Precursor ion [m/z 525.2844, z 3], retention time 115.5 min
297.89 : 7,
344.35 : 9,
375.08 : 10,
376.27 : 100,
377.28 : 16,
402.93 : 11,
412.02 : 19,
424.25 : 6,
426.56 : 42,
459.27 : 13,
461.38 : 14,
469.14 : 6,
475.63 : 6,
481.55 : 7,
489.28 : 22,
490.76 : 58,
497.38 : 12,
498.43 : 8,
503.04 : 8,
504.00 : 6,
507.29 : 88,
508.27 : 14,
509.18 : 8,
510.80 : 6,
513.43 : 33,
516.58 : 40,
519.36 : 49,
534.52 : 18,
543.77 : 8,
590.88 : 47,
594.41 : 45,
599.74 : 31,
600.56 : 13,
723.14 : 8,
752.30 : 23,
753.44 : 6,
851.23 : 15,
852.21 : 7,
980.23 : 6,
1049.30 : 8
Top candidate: [+229.1629]-M[+15.9949]IFDVESMK[+229.1629] - very strong
Theoretical neutral mass: 1572.8297 Da
Bond coverage: 6 of 8
Neutral mass: 1572.831 Da
Ion assignments: 376.27: y1 | 507.29: y2 | 594.41: y3 | 297.89: y3²⁺ | 412.02: y5²⁺ | 469.14: y6²⁺ | 752.30: b4 | 851.23: b5 | 426.56: b5²⁺ | 490.76: b6²⁺ | 489.28: y2-H2O | 402.93: y5-H2O²⁺ | 599.74: b8²⁺ or y8²⁺ | 519.36: precursor-H2O³⁺ | 508.27: y2 isotope | 753.44: b4 isotope | 852.21: b5 isotope

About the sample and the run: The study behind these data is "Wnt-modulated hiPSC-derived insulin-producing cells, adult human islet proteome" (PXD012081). Species sampled: Homo sapiens. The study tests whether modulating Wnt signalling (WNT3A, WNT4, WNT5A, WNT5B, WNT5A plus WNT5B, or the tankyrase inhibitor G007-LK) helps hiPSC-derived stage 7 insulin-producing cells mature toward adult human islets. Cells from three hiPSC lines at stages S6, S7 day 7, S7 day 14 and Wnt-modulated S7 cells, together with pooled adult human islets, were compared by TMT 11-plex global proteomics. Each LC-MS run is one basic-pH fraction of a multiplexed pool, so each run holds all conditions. The sample: run type: fraction series; material: hiPSC-derived pancreatic endocrine cells and adult pancreatic islets (mixed in TMT pool); extract: basic pH reversed-phase peptide fraction. The digesting enzyme was trypsin. Spectra were recorded on Orbitrap Fusion using CID fragmentation. Expect fragment mass errors of up to 0.5 m/z.